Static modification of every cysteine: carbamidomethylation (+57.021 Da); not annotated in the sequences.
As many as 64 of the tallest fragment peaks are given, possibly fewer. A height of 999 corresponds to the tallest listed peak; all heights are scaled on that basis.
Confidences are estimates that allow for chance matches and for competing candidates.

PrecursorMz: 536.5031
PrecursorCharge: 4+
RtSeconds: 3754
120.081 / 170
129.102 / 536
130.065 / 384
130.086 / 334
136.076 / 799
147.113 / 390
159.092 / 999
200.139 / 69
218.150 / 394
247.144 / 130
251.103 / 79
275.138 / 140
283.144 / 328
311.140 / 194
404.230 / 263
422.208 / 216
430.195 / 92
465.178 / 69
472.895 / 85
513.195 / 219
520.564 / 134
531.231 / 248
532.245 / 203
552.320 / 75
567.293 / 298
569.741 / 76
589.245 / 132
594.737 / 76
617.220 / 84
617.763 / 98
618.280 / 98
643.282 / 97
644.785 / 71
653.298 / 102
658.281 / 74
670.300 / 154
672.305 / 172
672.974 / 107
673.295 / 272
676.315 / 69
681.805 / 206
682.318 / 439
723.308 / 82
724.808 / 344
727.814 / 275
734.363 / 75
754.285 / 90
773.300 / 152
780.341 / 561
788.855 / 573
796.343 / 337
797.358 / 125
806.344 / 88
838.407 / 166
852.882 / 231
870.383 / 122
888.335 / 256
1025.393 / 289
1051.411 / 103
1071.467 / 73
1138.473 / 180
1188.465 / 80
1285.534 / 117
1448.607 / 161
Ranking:
#1 KYFLHDDRDDGVDYWAK	confident, 99%
Molecular formula: C98H135N25O30; Theoretical neutral mass: 2141.9807 Da; Intensity explained: 69%; Backbone bonds with an ion: 12 of 16; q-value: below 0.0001; Order not shown by the fragments: Y2-F3, D7-D10
Peak assignments:
  147.113 y1
  218.150 y2
  404.230 y3
  567.293 y4
  682.318 y5
  838.407 y7
  670.300 y11²⁺
  727.814 y12²⁺
  796.343 y13²⁺
  531.231 y13³⁺
  852.882 y14²⁺
  672.305 y16³⁺
  552.320 b4
  653.298 b10²⁺
  681.805 b11²⁺
  788.855 b13²⁺
  870.383 b14²⁺
  129.102 y1-H2O
  130.086 y1-NH3
  200.139 y2-H2O
  275.138 b2-NH3
  422.208 b3-NH3
  644.785 b10-NH3²⁺
  673.295 b11-NH3²⁺
  780.341 b13-NH3²⁺
  532.245 precursor-NH3⁴⁺
  283.144 int. YF-CO
  311.140 int. YF
  465.178 int. DYW
  120.081 imm F
  136.076 imm Y
  159.092 imm W

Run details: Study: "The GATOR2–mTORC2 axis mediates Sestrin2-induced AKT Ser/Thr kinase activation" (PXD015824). The sample derives from Homo sapiens. Conditions of this sample: strain: HepG2; material: cell lysate; extract: anti-Flag pull-down; time: 24 h after adenovirus. The protease here was trypsin. The measurements used Orbitrap Fusion as the mass spectrometer and HCD for fragmentation.